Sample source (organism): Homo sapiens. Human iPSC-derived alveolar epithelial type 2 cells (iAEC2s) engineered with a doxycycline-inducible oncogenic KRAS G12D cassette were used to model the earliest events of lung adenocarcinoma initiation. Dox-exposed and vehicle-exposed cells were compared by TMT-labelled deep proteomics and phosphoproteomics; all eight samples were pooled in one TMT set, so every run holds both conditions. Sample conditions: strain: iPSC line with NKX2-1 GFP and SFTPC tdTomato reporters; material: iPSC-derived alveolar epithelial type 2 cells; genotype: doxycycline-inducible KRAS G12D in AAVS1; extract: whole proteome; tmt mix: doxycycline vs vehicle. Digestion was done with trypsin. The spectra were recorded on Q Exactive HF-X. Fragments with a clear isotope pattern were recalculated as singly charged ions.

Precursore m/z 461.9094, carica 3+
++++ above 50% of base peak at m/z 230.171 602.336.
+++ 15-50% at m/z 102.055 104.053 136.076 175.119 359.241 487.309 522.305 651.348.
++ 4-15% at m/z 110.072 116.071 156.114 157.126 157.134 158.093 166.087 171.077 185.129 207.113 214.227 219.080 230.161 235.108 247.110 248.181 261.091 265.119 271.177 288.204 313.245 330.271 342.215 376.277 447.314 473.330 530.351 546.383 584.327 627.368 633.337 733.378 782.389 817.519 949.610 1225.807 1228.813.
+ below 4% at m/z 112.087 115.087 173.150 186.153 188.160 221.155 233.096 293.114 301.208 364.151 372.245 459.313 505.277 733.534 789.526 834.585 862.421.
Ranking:
#1 K(tmt)EDMEYALR: 0.85
#2 (tmt)-KEDMEYALR: 0.10
Positional isomers that this scan does not fully resolve.
Modified residues: a TMT 6/10/11-plex tag on K1
Formula: C57[13C]4H99N14[15N]O19S
Share of listed intensity explained: 74%
Species: Homo sapiens
Precursor neutral mass: 1382.706 Da
Residues the ladder does not order: K1-E2
Peak annotations (best match): 230.171 whole tag, 602.336 b3, 522.305 y4, 175.119 y1, 104.053 immonium M, 136.076 immonium Y, 651.348 y5, 359.241 y3, 487.309 b2, 102.055 immonium E, 271.177 y2-NH3, 633.337 y5-H2O, 288.204 y2, 158.093 y1-NH3, 330.271 a1, 235.108 YA internal, 157.134 AL-CO internal, 342.215 y3-NH3, 733.378 b4, 782.389 y6, 185.129 AL internal, 584.327 b3-H2O, 265.119 EY-CO internal, 261.091 ME internal, 207.113 YA-CO internal, 459.313 a2, 112.087 immonium R-NH3, 293.114 EY internal, 233.096 ME-CO internal, 862.421 b5, 364.151 EYA internal, 505.277 y4-NH3